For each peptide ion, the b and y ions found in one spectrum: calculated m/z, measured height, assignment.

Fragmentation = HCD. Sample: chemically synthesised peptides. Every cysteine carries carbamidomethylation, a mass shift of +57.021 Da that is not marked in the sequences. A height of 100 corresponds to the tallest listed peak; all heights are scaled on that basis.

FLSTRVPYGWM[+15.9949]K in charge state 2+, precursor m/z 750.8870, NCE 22
147.113 / 36 y1,
261.160 / 21 b2,
294.148 / 65 y2,
480.228 / 20 y3,
537.249 / 32 y4,
604.317 / 20 b10²⁺,
605.341 / 39 b5,
620.811 / 33 y10²⁺,
677.834 / 59 b11²⁺,
704.409 / 100 b6,
797.365 / 100 y6,
896.433 / 20 y7,
964.525 / 37 b8,
1021.547 / 29 b9,
1052.535 / 15 y8,
1207.626 / 48 b10,
1240.614 / 44 y10,
1354.661 / 33 b11

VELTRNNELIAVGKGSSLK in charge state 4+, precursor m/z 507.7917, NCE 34
147.113 / 45 y1,
229.118 / 82 b2,
260.197 / 12 y2,
310.192 / 4 y6²⁺,
338.703 / 17 y7²⁺,
347.229 / 5 y3,
388.237 / 31 y8²⁺,
414.222 / 2 b7²⁺,
423.756 / 44 y9²⁺,
434.261 / 5 y4,
443.250 / 1 b4,
478.743 / 6 b8²⁺,
480.298 / 37 y10²⁺,
491.282 / 41 y5,
513.295 / 5 b14³⁺,
529.306 / 4 y15³⁺,
535.285 / 4 b9²⁺,
536.840 / 7 y11²⁺,
562.988 / 17 y16³⁺,
600.683 / 69 y17³⁺,
601.361 / 25 y12²⁺,
619.377 / 17 y6,
643.697 / 43 y18³⁺,
658.383 / 7 y13²⁺,
676.399 / 100 y7,
713.394 / 2 b6,
775.467 / 52 y8,
827.437 / 2 b7,
841.465 / 45 b16²⁺,
843.979 / 4 y16²⁺,
846.504 / 85 y9,
956.480 / 5 b8,
959.588 / 26 y10,
1069.564 / 5 b9,
1072.672 / 3 y11,
1253.685 / 3 b11

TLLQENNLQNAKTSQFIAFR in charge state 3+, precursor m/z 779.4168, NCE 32
175.119 / 22 y1,
215.139 / 100 b2,
322.187 / 6 y2,
328.223 / 20 b3,
393.224 / 19 y3,
506.309 / 7 y4,
584.827 / 4 y10²⁺,
585.324 / 4 b5,
641.849 / 4 y11²⁺,
705.878 / 6 y12²⁺,
819.442 / 5 y14²⁺,
868.468 / 18 y7,
876.463 / 23 y15²⁺,
940.984 / 63 y16²⁺,
969.515 / 42 y8,
1005.014 / 28 y17²⁺,
1061.556 / 44 y18²⁺,
1097.610 / 20 y9,
1168.647 / 18 y10,
1282.690 / 16 y11

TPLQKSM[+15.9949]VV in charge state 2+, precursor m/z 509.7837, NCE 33
118.086 / 12 y1,
199.108 / 40 b2,
217.155 / 30 y2,
312.192 / 14 b3,
364.190 / 6 y3,
401.710 / 14 b7²⁺,
410.733 / 11 y7²⁺,
440.250 / 10 b4,
451.244 / 16 b8²⁺,
459.260 / 100 y8²⁺,
568.345 / 6 b5,
579.317 / 41 y5,
655.377 / 6 b6,
707.376 / 50 y6,
802.413 / 14 b7,
820.460 / 62 y7,
901.481 / 4 b8,
917.512 / 10 y8

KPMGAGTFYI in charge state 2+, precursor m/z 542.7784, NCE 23
132.102 / 38 y1,
226.155 / 2 b2,
295.165 / 42 y2,
357.195 / 2 b3,
395.699 / 6 b8²⁺,
442.234 / 2 y3,
477.231 / 15 b9²⁺,
485.254 / 3 b5,
643.323 / 11 b7,
728.361 / 1 y7,
790.392 / 100 b8,
859.402 / 1 y8,
953.455 / 70 b9

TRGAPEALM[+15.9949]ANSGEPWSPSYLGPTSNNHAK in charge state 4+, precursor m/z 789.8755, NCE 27
147.113 / 8 y1,
342.177 / 15 b7²⁺,
386.215 / 23 b4,
398.719 / 28 b8²⁺,
434.717 / 16 y8²⁺,
463.228 / 21 y9²⁺,
469.252 / 4 y4,
472.237 / 43 b9²⁺,
507.755 / 15 b10²⁺,
519.770 / 5 y10²⁺,
564.777 / 9 b11²⁺,
585.953 / 22 y16³⁺,
601.302 / 7 y11²⁺,
608.293 / 32 b12²⁺,
612.310 / 20 b6,
670.327 / 10 y6,
683.347 / 60 b7,
693.344 / 35 y13²⁺,
701.325 / 14 b14²⁺,
736.860 / 24 y14²⁺,
771.374 / 12 y7,
796.431 / 57 b8,
868.427 / 32 y8,
878.426 / 100 y16²⁺,
886.407 / 11 b17²⁺,
925.449 / 52 y9,
943.467 / 25 b9,
971.458 / 25 y18²⁺,
1014.504 / 14 b10,
1014.974 / 12 y19²⁺,
1038.533 / 11 y10,
1071.996 / 14 y20²⁺,
1107.514 / 11 y21²⁺,
1181.032 / 7 y22²⁺,
1385.681 / 22 y13,
1401.643 / 9 b14,
1401.643 / 9 b27²⁺,
1472.713 / 7 y14

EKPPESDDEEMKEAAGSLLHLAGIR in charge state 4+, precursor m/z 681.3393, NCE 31
175.119 / 6 y1,
258.145 / 5 b2,
288.203 / 1 y2,
333.706 / 22 y6²⁺,
345.224 / 7 y3,
355.198 / 5 b3,
390.248 / 4 y7²⁺,
416.262 / 19 y4,
446.790 / 1 y8²⁺,
479.284 / 4 y14³⁺,
490.306 / 1 y9²⁺,
518.817 / 5 y10²⁺,
522.964 / 9 y15³⁺,
529.346 / 22 y5,
554.335 / 9 y11²⁺,
565.979 / 2 y16³⁺,
589.854 / 11 y12²⁺,
608.993 / 7 y17³⁺,
644.256 / 6 b11²⁺,
654.375 / 16 y13²⁺,
666.405 / 21 y6,
714.688 / 4 y20³⁺,
718.423 / 6 y14²⁺,
757.702 / 4 y21³⁺,
779.489 / 7 y7,
783.943 / 2 y15²⁺,
790.053 / 33 y22³⁺,
812.385 / 1 b23³⁺,
822.404 / 100 y23³⁺,
843.862 / 4 b15²⁺,
912.985 / 2 y17²⁺,
979.605 / 2 y9,
1036.626 / 5 y10,
1071.528 / 2 y20²⁺,
1107.663 / 3 y11,
1156.464 / 2 b10,
1178.700 / 2 y12,
1287.505 / 1 b11